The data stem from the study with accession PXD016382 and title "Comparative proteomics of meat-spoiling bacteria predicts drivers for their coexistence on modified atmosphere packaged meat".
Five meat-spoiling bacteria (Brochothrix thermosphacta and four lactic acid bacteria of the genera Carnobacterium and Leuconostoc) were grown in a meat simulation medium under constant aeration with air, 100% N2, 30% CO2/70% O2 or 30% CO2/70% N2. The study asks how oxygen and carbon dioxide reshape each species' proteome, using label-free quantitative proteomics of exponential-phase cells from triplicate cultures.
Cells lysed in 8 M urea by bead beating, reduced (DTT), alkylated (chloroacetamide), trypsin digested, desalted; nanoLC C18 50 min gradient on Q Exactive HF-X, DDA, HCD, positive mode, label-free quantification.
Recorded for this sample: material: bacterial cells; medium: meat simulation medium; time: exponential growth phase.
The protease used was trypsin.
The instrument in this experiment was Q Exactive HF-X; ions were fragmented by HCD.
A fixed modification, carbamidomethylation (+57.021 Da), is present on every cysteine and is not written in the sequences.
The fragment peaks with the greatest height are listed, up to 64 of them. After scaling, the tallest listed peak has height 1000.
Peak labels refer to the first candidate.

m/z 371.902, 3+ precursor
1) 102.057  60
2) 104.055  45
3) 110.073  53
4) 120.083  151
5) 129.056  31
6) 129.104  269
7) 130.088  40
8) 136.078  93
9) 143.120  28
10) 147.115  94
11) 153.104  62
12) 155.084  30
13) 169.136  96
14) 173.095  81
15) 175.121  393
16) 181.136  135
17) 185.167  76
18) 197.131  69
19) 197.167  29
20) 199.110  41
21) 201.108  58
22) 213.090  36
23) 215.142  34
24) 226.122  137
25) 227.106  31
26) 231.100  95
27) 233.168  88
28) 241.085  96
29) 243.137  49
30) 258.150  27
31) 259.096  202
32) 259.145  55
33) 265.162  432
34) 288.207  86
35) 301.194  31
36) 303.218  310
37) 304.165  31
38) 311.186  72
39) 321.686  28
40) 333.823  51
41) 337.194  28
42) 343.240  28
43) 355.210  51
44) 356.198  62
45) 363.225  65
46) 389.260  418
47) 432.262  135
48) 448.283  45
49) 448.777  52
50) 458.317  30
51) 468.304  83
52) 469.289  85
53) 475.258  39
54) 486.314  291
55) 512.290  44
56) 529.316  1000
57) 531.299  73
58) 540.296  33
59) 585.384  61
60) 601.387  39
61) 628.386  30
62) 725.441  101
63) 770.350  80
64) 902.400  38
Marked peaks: 175.121 y1 +R; 303.218 y2 +K; 432.262 y3 +E; 529.316 y4 +P; 265.162 y4²⁺; 628.386 y5 +V; 725.441 y6 +P; 363.225 y6²⁺; 389.260 b3 +KFI; 486.314 b4 +P; 585.384 b5 +V; 512.290 y4-NH3; 259.145 b2-NH3; 468.304 b4-H2O; 469.289 b4-NH3; 458.317 a4; 169.136 PV-CO internal; 197.131 PV internal; 199.110 PE-CO internal; 227.106 PE internal; 258.150 EK internal; 102.057 E immonium; 120.083 F immonium
Proposed peptides: {"KFIPVPEKR": "99%"}
Calculated monoisotopic mass: 1112.6706 Da
Backbone bonds with an ion: 6 of 8
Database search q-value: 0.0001
Source protein: UvrABC system protein A (uvrA, A0AAW9JU16)
Residues: 596-604
Organism: Carnobacterium maltaromaticum
Order not shown by the fragments: K1-I3